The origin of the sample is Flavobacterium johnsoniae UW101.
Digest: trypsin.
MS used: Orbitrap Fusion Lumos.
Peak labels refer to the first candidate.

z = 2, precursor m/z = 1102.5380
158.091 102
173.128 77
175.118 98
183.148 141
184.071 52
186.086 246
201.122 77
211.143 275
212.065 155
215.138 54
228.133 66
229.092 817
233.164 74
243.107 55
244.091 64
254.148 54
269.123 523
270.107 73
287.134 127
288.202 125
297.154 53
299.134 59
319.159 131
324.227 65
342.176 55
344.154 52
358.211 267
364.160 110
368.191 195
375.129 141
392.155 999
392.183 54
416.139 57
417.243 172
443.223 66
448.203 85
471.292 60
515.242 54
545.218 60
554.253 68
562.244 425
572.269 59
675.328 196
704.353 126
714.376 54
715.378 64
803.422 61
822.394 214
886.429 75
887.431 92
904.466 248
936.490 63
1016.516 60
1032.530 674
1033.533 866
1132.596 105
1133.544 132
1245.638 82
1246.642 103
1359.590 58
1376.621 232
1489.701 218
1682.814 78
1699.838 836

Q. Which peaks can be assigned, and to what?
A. y(1) +R 175.12; y(2) +I 288.20; y(3) +E 417.24; y(6) +ATD 704.35; y(7) +V 803.42; y(8) +T 904.47; y(10) +ND 1133.54; y(12) +NE 1376.62; y(13) +I 1489.70; y(15) +PI 1699.84; b(2) +NN 229.09; b(3) +Y 392.16; b(6) +IPI 715.38; y(1)-NH3 158.09; y(4)-NH3 515.24; y(12)-NH3 1359.59; y(15)-NH3 1682.81; b(2)-NH3 212.07; b(3)-NH3 375.13; a(3) 364.16; internal-TV-CO 173.13; internal-IP-CO 183.15; internal-TV 201.12; internal-IP 211.14; internal-IN 228.13; internal-NE 244.09; internal-IPI 324.23

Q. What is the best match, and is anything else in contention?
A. NNYIPIINENDTVATDEIR
Confidence in the match: 99%
Likely interfering peptide: NATVETGANVNVPLFINEGDK (2+, m/z 1101.55): b(2) 186.09; b(3) 287.13; y(3) 319.16; y(4) 448.20; y(5) 562.24; y(6) 675.33; y(7) 822.39; y(9) 1032.53; y(11) 1245.64